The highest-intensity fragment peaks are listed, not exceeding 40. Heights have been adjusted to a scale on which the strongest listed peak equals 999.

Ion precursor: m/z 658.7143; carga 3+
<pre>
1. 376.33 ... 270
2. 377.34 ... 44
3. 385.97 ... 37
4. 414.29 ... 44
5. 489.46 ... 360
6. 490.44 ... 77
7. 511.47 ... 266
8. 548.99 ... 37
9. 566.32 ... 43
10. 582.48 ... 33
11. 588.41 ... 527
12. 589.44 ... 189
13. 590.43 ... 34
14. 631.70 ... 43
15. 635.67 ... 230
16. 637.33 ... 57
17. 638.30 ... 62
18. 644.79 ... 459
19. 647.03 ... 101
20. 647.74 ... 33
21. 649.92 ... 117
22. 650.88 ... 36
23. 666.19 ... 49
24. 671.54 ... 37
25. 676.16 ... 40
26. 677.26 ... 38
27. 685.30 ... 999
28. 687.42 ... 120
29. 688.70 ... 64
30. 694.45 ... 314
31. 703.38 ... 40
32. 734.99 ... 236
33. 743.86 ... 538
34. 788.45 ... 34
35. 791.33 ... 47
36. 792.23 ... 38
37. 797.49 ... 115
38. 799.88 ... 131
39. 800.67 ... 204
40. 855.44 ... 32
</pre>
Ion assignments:
- y1 +K(+229.16), 376.33
- y2 +I, 489.46
- y3 +V, 588.41
- y4 +V, 687.42
- y5 +T, 788.45
- b2 +(+229.16)-IA, 414.29
- b3 +P, 511.47
- b4 +A, 582.48
- b6 +LC(+57.02), 855.44
- b10²⁺, 644.79
- b12²⁺ +VV, 743.86
- b13²⁺ +I, 799.88
- b10-H2O²⁺, 635.67
- y1 iso1, 377.34
- y2 iso1, 490.44
- y3 iso1, 589.44
Leading candidate: (+229.16)-IAPALC(+57.02)C(+57.02)GNTVVIK(+229.16) [0.99]
Chemical formula: C81[13C]8H154N20[15N]2O23S2; Mass error: +0.2 ppm; Explained intensity: 54%; Bonds covered: 9 of 13; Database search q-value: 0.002; From protein: Retinal dehydrogenase 2 (ALDH1A2, O94788); Residues: 197-210; Observed mass: 1973.121 Da; Order taken from the database: I1-A2, L5-C6, C7-N9

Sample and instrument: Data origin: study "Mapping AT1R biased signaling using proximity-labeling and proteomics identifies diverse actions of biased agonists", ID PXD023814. Source species: Homo sapiens. Conditions of this sample: material: cells (streptavidin-enriched proximity-labeled proteins); genotype: doxycycline-inducible AT1R-APEX overexpression; extract: biotin-streptavidin enrichment; method: TMT multiplexed labeling, Orbitrap. Digestion protease: trypsin. Fragmented using CID. Fragment masses are of low resolution, good to about 0.5 m/z.